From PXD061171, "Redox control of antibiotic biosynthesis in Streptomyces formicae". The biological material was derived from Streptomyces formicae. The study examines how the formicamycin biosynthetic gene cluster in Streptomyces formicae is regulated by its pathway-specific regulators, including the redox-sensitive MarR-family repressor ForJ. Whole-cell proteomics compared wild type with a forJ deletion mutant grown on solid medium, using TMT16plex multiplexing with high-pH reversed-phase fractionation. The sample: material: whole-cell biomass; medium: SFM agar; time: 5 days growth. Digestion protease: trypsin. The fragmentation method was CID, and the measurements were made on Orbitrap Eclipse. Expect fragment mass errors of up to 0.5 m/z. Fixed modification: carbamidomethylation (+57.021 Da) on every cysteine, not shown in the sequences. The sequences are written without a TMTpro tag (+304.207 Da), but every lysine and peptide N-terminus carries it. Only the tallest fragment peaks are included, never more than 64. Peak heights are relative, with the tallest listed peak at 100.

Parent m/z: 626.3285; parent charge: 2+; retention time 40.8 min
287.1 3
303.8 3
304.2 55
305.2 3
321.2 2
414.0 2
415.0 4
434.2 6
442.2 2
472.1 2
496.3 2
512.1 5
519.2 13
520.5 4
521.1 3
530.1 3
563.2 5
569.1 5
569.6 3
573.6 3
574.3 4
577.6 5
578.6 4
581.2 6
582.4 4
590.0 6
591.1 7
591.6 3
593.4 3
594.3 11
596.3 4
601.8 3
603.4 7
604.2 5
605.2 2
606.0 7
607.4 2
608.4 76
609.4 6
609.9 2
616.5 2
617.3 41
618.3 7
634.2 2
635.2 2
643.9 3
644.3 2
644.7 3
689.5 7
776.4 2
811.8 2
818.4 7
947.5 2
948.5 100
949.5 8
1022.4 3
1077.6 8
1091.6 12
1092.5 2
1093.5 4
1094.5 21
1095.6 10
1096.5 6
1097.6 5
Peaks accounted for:
ion	m/z
y2 +ER	304.2
y5 +SGD	563.2
y6 +A	634.2
y8 +AL	818.4
b1 +E	434.2
b4 +ALA	689.5
b5 +S	776.4
b7 +GD	948.5
b8 +E	1077.6
y2-NH3	287.1
parent-H2O++	617.3
b7 iso1	949.5
Proposed peptide: EALASGDER
Posterior probability: 99%
Could also be: n/a
Molecular formula: C45[13C]7H87N13[15N]2O20 | Calculated monoisotopic mass: 1250.6427 Da | Precursor error: -0.2 ppm | Intensity explained: 44% | Bonds covered: 6 of 8 | Protein match: CblZ, a non-orthologous displasment for Alpha-ribazole-5'-phosphate phosphatase (KY5_2153, A0A291Q614) | Protein positions: 83-91 | Observed mass: 1250.642 Da | Order taken from the database: A2-L3, G6-D7